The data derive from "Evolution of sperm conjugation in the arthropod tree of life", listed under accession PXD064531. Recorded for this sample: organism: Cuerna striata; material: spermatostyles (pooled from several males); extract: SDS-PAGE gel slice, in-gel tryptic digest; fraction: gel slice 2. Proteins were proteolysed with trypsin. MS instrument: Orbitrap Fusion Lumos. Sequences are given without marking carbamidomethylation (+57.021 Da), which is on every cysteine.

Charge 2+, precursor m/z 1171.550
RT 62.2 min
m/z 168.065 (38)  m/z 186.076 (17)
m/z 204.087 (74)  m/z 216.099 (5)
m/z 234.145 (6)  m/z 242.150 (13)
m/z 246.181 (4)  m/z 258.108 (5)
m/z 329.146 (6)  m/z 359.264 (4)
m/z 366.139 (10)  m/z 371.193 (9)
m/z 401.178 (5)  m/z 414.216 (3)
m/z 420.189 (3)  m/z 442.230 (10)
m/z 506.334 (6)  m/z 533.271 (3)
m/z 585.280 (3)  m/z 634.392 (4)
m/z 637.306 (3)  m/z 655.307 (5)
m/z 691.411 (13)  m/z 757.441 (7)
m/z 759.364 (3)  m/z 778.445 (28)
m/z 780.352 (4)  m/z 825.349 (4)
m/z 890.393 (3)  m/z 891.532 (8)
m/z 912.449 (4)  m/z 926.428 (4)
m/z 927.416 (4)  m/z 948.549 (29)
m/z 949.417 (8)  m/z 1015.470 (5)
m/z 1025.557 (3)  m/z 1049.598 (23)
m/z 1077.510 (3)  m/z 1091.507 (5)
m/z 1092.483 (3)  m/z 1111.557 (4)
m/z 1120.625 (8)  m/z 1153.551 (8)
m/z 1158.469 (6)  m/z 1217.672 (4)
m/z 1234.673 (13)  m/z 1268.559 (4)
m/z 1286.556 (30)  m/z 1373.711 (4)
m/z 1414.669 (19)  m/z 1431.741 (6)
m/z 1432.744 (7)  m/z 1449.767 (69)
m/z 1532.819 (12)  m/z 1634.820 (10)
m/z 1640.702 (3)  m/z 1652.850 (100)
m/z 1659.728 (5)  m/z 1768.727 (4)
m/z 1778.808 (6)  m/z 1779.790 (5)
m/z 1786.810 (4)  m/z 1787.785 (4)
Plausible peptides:
1) SQN(HexNAc2Hex3)ATGLSGQFIVK: probable, 90%
Modified residues: an N-glycan of composition HexNAc2Hex3 on N3
Formula: C97H160N20O46
Bonds covered: 11 of 13
Neutral mass: 2341.085 Da
Residues whose order the peaks leave open: S1-Q2, V13-K14
Fragment matches:
m/z 168.065 (38) [ox HexNAc-2H2O]  m/z 186.076 (17) [ox HexNAc-H2O]
m/z 204.087 (74) [ox HexNAc]  m/z 216.099 (5) [b2]
m/z 234.145 (6) [unassigned]  m/z 242.150 (13) [unassigned]
m/z 246.181 (4) [y2]  m/z 258.108 (5) [unassigned]
m/z 329.146 (6) [unassigned]  m/z 359.264 (4) [y3]
m/z 366.139 (10) [ox HexHexNAc]  m/z 371.193 (9) [unassigned]
m/z 401.178 (5) [b4]  m/z 414.216 (3) [unassigned]
m/z 420.189 (3) [internal SGQF]  m/z 442.230 (10) [unassigned]
m/z 506.334 (6) [y4]  m/z 533.271 (3) [unassigned]
m/z 585.280 (3) [unassigned]  m/z 634.392 (4) [y5]
m/z 637.306 (3) [unassigned]  m/z 655.307 (5) [b7-17]
m/z 691.411 (13) [y6]  m/z 757.441 (7) [unassigned]
m/z 759.364 (3) [b8]  m/z 778.445 (28) [y7]
m/z 780.352 (4) [unassigned]  m/z 825.349 (4) [unassigned]
m/z 890.393 (3) [unassigned]  m/z 891.532 (8) [y8]
m/z 912.449 (4) [unassigned]  m/z 926.428 (4) [b10-18]
m/z 927.416 (4) [b10-17]  m/z 948.549 (29) [y9]
m/z 949.417 (8) [unassigned]  m/z 1015.470 (5) [unassigned]
m/z 1025.557 (3) [unassigned]  m/z 1049.598 (23) [y10]
m/z 1077.510 (3) [unassigned]  m/z 1091.507 (5) [b11]
m/z 1092.483 (3) [unassigned]  m/z 1111.557 (4) [unassigned]
m/z 1120.625 (8) [y11]  m/z 1153.551 (8) [unassigned]
m/z 1158.469 (6) [unassigned]  m/z 1217.672 (4) [unassigned]
m/z 1234.673 (13) [y12]  m/z 1268.559 (4) [unassigned]
m/z 1286.556 (30) [unassigned]  m/z 1373.711 (4) [unassigned]
m/z 1414.669 (19) [unassigned]  m/z 1431.741 (6) [unassigned]
m/z 1432.744 (7) [unassigned]  m/z 1449.767 (69) [Y0]
m/z 1532.819 (12) [unassigned]  m/z 1634.820 (10) [unassigned]
m/z 1640.702 (3) [unassigned]  m/z 1652.850 (100) [Y1]
m/z 1659.728 (5) [unassigned]  m/z 1768.727 (4) [unassigned]
m/z 1778.808 (6) [unassigned]  m/z 1779.790 (5) [unassigned]
m/z 1786.810 (4) [unassigned]  m/z 1787.785 (4) [unassigned]